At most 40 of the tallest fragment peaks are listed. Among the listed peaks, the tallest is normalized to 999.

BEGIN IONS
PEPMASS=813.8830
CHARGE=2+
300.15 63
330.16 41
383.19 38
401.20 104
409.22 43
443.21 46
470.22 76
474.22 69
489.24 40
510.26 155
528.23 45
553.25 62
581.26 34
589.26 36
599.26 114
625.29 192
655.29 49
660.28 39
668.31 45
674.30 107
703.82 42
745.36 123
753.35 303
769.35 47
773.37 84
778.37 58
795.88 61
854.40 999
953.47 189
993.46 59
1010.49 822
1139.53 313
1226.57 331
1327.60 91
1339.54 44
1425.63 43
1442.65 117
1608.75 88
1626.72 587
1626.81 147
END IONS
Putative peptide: ALDTSEGVTQDTFSR (confidence 99%)
Theoretical neutral mass: 1625.7533 Da; Precursor error: -1.1 ppm; Intensity explained: 74%; Backbone bonds with an ion: 12 of 14; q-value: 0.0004; Protein match: Collagen alpha-3(VI) chain (Col6a3, E9PWQ3); Specificity: one end was not made by the enzyme; Residues whose order the peaks leave open: F13-R15
Fragment assignments: 300.15 (b3+) | 330.16 (internal LDT) | 383.19 (b4-H2O+) | 401.20 (b4+) | 409.22 (y3+) | 470.22 (b5-H2O+) | 510.26 (y4+) | 599.26 (b6-H2O+) | 625.29 (y5+) | 674.30 (b7+) | 753.35 (y6+) | 769.35 (y14-H2O++) | 773.37 (b8+) | 778.37 (y14++) | 854.40 (y7+) | 953.47 (y8+) | 993.46 (y9-NH3+) | 1010.49 (y9+) | 1139.53 (y10+) | 1226.57 (y11+) | 1327.60 (y12+) | 1425.63 (y13-NH3+) | 1442.65 (y13+)

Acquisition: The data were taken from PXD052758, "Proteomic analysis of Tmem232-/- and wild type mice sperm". Taxonomy: Mus musculus. The sample: material: sperm from caudal epididymis; time: 8 weeks old; multiplexed genotypes: Tmem232 knockout and wild type. Digestion protease: trypsin. Acquisition instrument: timsTOF Pro. Processing: isotope clusters collapsed and converted to charge 1; other peaks left as measured.